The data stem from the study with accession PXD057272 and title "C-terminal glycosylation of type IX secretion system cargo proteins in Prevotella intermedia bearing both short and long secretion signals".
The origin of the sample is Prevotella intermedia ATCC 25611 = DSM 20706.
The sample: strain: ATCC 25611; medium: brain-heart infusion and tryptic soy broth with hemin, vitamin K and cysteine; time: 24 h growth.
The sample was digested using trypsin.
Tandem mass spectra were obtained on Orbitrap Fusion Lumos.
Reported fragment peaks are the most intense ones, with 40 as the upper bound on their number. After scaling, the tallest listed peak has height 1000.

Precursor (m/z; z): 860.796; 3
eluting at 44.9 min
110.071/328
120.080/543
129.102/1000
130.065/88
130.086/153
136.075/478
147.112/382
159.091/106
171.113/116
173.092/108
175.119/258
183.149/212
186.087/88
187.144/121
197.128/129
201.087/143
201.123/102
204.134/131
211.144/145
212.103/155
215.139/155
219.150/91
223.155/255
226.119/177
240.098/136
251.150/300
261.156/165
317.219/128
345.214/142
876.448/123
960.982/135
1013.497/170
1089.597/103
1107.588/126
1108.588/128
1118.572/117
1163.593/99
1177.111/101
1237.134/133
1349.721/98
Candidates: {"KVAEGYEVLEINKGGWTEAIFVK": 0.90}
Chemical formula: C120H186N28O35; Monoisotopic mass: 2579.3635 Da; Share of listed intensity explained: 47%; Bonds covered: 7 of 22; Stretches of unproven order: K1-V2, A3-V8, L9-E10, N12-K13, G14-I20, F21-V22
Labelled peaks:
110.071/328 ?
120.080/543 imm. F
129.102/1000 y1-H2O
130.065/88 ?
130.086/153 y1-NH3
136.075/478 imm. Y
147.112/382 y1
159.091/106 imm. W
171.113/116 ?
173.092/108 ?
175.119/258 ?
183.149/212 ?
186.087/88 ?
187.144/121 ?
197.128/129 y3 2+
201.087/143 ?
201.123/102 ?
204.134/131 ?
211.144/145 b2-NH3
212.103/155 ?
215.139/155 ?
219.150/91 ?
223.155/255 ?
226.119/177 ?
240.098/136 ?
251.150/300 ?
261.156/165 ?
317.219/128 ?
345.214/142 ?
876.448/123 b8
960.982/135 ?
1013.497/170 ?
1089.597/103 ?
1107.588/126 y10
1108.588/128 y10 M+1
1118.572/117 b10
1163.593/99 ?
1177.111/101 y21 2+
1237.134/133 ?
1349.721/98 y12